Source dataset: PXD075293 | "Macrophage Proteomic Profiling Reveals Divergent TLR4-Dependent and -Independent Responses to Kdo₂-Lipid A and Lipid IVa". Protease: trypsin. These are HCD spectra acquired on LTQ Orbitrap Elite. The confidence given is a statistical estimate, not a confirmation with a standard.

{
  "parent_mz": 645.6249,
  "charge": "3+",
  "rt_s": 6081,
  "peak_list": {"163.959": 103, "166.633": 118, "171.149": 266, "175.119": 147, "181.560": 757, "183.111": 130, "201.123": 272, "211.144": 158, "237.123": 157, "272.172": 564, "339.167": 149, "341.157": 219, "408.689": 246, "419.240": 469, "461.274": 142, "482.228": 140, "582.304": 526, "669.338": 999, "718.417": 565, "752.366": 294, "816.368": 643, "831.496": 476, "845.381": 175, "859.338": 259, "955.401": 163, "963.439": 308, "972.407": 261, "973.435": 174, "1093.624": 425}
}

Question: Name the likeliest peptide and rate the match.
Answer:
* EVQGNESDLFM[Oxidation]SYFPR | 99%

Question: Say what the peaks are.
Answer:
m/z 175.119: y1
m/z 272.172: y2
m/z 419.240: y3
m/z 582.304: y4
m/z 669.338: y5
m/z 816.368: y6
m/z 408.689: y6 2+
m/z 963.439: y7
m/z 482.228: y7 2+
m/z 859.338: b8
m/z 339.167: b3-H2O
m/z 955.401: b9-NH3
m/z 201.123: a2

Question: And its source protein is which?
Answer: Macrophage-capping protein (Capg, P24452), residues 97 to 112.

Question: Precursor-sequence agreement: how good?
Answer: The error is +0.6 ppm, given a calculated m/z of 645.6245.